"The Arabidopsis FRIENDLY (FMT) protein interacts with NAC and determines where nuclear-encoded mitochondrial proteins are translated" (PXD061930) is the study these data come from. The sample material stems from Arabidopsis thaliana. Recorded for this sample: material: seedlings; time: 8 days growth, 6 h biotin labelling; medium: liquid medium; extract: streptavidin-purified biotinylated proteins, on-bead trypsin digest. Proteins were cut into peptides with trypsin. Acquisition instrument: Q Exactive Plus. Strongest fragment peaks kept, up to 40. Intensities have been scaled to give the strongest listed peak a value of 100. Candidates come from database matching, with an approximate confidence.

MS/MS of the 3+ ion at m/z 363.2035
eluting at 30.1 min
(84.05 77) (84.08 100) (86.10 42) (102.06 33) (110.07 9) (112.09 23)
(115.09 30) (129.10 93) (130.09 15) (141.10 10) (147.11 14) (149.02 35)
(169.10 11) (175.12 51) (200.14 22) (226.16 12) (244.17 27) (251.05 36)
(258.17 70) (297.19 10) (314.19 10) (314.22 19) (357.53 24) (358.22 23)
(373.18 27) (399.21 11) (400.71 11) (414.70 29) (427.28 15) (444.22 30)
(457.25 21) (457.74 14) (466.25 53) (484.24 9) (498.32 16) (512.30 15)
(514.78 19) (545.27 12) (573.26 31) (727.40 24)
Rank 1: RSEAEAIRR
Match confidence: 99%
Formula: C43H78N18O15
Monoisotopic mass: 1086.5894 Da
Bonds covered: 5 of 8
Source protein: Calcium-transporting ATPase 1 (ACA1, Q37145)
Observed mass: 1086.589 Da
Order taken from the database: S2-E3, A6-R8
Interpreted peaks:
(84.05 77)(imm. E-H2O) (84.08 100)(none) (86.10 42)(imm. L/I) (102.06 33)(imm. E) (110.07 9)(none) (112.09 23)(imm. R-NH3)
(115.09 30)(none) (129.10 93)(none) (130.09 15)(none) (141.10 10)(none) (147.11 14)(none) (149.02 35)(none)
(169.10 11)(none) (175.12 51)(y1) (200.14 22)(none) (226.16 12)(none) (244.17 27)(none) (251.05 36)(none)
(258.17 70)(y4 2+) (297.19 10)(none) (314.19 10)(y2-NH3) (314.22 19)(none) (357.53 24)(precursor-NH3 3+) (358.22 23)(y6 2+)
(373.18 27)(b3) (399.21 11)(none) (400.71 11)(none) (414.70 29)(none) (427.28 15)(y3-NH3) (444.22 30)(b4)
(457.25 21)(b8 2+) (457.74 14)(y8-NH3 2+) (466.25 53)(y8 2+) (484.24 9)(none) (498.32 16)(y4-NH3) (512.30 15)(none)
(514.78 19)(none) (545.27 12)(a5) (573.26 31)(b5) (727.40 24)(none)